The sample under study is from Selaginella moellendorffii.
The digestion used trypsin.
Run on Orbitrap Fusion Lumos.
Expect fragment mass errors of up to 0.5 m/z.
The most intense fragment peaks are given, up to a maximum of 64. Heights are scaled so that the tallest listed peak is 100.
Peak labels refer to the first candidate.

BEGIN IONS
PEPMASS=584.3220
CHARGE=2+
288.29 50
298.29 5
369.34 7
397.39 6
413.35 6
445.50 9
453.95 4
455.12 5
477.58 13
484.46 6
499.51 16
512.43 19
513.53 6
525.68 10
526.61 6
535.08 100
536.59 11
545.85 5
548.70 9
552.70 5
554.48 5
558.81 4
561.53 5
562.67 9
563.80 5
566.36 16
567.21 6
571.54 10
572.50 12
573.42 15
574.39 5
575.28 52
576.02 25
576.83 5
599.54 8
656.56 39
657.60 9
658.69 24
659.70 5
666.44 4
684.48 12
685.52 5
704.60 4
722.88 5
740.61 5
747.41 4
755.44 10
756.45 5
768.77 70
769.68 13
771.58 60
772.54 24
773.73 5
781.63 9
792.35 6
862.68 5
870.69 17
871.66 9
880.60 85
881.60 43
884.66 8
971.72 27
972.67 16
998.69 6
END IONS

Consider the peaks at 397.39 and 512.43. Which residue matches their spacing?
Subtraction gives 115.04, which matches the residue mass of aspartate (D) (115.03).

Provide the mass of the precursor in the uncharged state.
That works out to 1166.629 Da: (m/z − 1.00728) × 2.

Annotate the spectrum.
- 288.29: y2 +LR
- 599.54: y5 +PVD
- 656.56: y6 +G
- 771.58: y7 +D
- 870.69: y8 +V
- 971.72: y9 +T
- 535.08: y10²⁺ +P
- 298.29: b3 +VPT
- 397.39: b4 +V
- 512.43: b5 +D
- 666.44: b7 +GP
- 880.60: b9 +VD
- 477.58: y9-H2O²⁺
- 862.68: b9-H2O
- 369.34: a4
- 575.28: precursor-H2O²⁺
- 513.53: b5 M+1
- 657.60: y6 M+1
- 772.54: y7 M+1
- 871.66: y8 M+1
- 881.60: b9 M+1
- 972.67: y9 M+1

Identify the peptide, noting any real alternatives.
VPTVDGPVDLR, 0.99